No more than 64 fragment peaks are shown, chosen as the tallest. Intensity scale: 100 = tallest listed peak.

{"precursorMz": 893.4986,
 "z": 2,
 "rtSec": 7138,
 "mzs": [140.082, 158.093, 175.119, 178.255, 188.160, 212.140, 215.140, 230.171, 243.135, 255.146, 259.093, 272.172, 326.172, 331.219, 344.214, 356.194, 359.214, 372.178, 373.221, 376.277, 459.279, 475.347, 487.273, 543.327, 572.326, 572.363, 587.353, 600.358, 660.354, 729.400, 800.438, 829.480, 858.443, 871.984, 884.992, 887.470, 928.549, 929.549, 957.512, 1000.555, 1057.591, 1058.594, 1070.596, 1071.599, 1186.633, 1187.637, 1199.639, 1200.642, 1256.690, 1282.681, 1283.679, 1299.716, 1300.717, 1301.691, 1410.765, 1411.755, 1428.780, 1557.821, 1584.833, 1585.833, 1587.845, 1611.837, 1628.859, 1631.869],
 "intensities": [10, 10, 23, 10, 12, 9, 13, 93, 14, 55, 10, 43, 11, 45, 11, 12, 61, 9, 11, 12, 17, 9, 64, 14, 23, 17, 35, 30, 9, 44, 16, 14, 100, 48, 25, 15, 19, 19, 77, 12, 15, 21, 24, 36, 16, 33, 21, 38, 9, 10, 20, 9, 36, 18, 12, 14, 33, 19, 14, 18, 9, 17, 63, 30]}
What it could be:
- [TMT6plex]-EQLEEVLETLTPR [firm]
Modified residues: a TMT 6/10/11-plex tag on the N-terminus | Elemental formula: C75[13C]4H133N18[15N]O27 | Monoisotopic mass: 1784.9723 Da | Error: +5.8 ppm | Species: Desulfitobacterium hafniense | Measured neutral mass: 1784.983 Da
Interpreted peaks:
158.09: y1-NH3
175.12: y1
215.14: internal-TL
230.17: tag ion
243.14: internal-LE
255.15: y2-NH3
259.09: internal-EE
272.17: y2
331.22: a1
356.19: y3-NH3
359.21: b1
372.18: internal-LEE
373.22: y3
459.28: a2
487.27: b2
572.36: a3
587.35: y5
600.36: b3
729.40: b4
829.48: y7
858.44: b5
928.55: y8
929.55: y8 iso1
957.51: b6
1057.59: y9
1070.60: b7
1186.63: y10
1199.64: b8
1282.68: b9-H2O
1299.72: y11

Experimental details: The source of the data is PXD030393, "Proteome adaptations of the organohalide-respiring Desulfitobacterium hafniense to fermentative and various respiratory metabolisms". In terms of species, the sample is from Desulfitobacterium hafniense DCB-2. Sample conditions: strain: DCB-2; material: cells; extract: OFF-Gel peptide fraction; fraction: 01. Enzyme: trypsin. Data were collected with HCD fragmentation on Orbitrap Fusion Lumos.